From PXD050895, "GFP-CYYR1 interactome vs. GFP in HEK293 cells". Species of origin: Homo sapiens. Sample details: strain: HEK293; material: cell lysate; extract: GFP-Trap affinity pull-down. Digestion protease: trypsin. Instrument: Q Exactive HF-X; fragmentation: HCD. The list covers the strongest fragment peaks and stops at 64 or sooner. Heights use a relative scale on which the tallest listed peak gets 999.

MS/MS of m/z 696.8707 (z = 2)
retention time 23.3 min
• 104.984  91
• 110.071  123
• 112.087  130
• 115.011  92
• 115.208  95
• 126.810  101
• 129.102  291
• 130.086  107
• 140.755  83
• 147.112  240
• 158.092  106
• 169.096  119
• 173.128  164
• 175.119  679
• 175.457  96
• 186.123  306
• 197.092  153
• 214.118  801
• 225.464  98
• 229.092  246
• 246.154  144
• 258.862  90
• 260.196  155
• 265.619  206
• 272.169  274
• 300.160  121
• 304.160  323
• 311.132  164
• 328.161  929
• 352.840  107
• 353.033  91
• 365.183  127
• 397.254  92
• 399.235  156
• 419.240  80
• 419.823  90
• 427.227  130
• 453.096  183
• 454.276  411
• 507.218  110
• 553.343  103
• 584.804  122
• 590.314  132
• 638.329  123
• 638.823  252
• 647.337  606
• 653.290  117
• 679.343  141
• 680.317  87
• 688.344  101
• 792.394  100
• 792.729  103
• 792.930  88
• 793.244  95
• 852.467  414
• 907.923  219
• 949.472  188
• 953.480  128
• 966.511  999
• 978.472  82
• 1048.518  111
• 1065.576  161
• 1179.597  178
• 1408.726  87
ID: VNNVNGNQVGHLK
Estimated confidence: 99%
Formula: C58H97N21O19
Theoretical neutral mass: 1391.7270 Da
Mass error: -0.1 ppm
Share of listed intensity explained: 55%
From protein: Helicase-like transcription factor (HLTF, Q14527)
Observed mass: 1391.727 Da
Order taken from the database: G6-Q8
Labelled peaks: y9 966.511; b3 328.161; b2 214.118; y12++ 647.337; y8 852.467; y4 454.276; a2 186.123; y1-H2O 129.102; y12-NH3++ 638.823; int(NN) 229.092; y1 147.112; b3-NH3 311.132; y10 1065.576; a4 399.235; y2 260.196; b2-NH3 197.092; y11++ 590.314; b4 427.227; immonium H 110.071; y1-NH3 130.086; y5 553.343; y3 397.254; b10-H2O 978.472